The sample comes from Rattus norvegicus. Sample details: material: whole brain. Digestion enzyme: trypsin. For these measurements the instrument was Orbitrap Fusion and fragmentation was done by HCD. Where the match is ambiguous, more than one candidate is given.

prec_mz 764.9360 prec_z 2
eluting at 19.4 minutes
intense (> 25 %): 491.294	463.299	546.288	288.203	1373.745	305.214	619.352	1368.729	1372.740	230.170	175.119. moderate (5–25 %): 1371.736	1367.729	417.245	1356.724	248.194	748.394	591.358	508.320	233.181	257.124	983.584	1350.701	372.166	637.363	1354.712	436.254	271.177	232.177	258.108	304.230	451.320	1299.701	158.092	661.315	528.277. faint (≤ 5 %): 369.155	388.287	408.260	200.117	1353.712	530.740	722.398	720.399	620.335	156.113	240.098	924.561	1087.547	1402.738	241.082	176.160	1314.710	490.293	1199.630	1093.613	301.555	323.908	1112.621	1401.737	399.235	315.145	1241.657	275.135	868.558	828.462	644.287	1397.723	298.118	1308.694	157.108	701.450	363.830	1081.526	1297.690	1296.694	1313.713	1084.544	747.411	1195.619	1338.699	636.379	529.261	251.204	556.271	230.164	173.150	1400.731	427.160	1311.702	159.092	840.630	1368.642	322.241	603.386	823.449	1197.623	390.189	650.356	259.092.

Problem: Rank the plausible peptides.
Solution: [TMTpro]-MK[TMTpro]DEELR
Assignment confidence: 99%

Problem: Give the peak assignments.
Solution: 546.288 y4, 288.203 y2, 305.214 cleaved tag, 175.119 y1, 417.245 y3, 983.584 b3, 436.254 b1, 271.177 y2-NH3, 158.092 y1-NH3, 661.315 y5, 528.277 y4-H2O, 408.260 a1, 1093.613 y6, 1112.621 b4, 399.235 y3-H2O, 1241.657 b5, 868.558 b2, 644.287 y5-NH3, 157.108 y1-H2O, 529.261 y4-NH3

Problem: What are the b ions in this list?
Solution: b1, b2, b3, b4 and b5.

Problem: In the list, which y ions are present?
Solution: y1, y2, y3, y4, y5 and y6.

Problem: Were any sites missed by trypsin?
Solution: 1 missed: after K2.